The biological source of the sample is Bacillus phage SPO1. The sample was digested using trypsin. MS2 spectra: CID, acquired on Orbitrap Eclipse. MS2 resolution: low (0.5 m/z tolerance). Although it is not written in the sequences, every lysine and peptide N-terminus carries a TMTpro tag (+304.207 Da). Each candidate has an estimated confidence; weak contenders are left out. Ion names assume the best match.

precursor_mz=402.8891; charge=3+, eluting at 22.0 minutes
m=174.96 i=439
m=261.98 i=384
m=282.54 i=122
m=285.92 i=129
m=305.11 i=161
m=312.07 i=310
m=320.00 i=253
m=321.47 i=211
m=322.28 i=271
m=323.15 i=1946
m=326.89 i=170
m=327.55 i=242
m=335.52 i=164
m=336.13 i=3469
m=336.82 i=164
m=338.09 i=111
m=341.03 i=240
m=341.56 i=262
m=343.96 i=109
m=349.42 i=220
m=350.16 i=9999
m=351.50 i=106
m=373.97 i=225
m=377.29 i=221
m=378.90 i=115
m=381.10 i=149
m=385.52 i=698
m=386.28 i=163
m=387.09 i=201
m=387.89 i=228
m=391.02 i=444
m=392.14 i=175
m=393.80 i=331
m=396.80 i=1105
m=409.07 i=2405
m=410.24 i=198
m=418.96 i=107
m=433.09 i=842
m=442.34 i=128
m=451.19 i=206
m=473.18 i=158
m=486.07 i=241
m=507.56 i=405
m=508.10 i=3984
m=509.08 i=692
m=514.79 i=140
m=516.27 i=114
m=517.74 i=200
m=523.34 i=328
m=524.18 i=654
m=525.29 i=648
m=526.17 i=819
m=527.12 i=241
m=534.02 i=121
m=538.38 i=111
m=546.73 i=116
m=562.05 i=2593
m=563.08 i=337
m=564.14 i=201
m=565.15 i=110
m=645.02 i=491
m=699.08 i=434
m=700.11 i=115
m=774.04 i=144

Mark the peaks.
y1 +R 174.96, y2 +S 261.98, y3 +F 409.07, y4 +V 508.10, y5++ +H 323.15, b1 +Q 433.09, b2 +E 562.05, b3++ +H 350.16, precursor-H2O+++ 396.80, y3 isotope 410.24, y4 isotope 509.08, b2 isotope 563.08

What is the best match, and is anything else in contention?
- QEHVFSR (confidence 99%)